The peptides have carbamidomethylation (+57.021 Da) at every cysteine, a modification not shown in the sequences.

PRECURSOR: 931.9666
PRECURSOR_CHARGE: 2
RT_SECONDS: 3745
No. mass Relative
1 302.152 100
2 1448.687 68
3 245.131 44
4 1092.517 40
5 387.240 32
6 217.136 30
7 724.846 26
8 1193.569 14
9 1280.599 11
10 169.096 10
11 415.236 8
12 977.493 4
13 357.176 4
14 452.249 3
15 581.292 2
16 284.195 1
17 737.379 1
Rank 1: MLGLPASTPEEGVESFAK - 0.99
PTMs: none | Formula: C82H131N19O28S | Calculated monoisotopic mass: 1861.9132 Da | Precursor mass error: +2.9 ppm | Cleavages seen: 9 of 17 | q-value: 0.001 | Measured neutral mass: 1861.919 Da | Order not fixed by the main ion series: M1-L2, P5-A6, P9-E11, G12-V13, S15-K18
Fragment annotation: 169.096 -> int. PA, 217.136 -> a2, 245.131 -> b2, 284.195 -> int. LGL, 302.152 -> b3, 357.176 -> int. PAST, 387.240 -> a4, 415.236 -> b4, 452.249 -> y4, 581.292 -> y5, 724.846 -> y14++, 737.379 -> y7, 1092.517 -> y10, 1193.569 -> y11, 1280.599 -> y12, 1448.687 -> y14

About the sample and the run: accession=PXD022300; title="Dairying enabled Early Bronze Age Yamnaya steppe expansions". The sample: organism: Homo sapiens; material: dental calculus (ancient). Digested with trypsin. Data were collected on Q Exactive HF.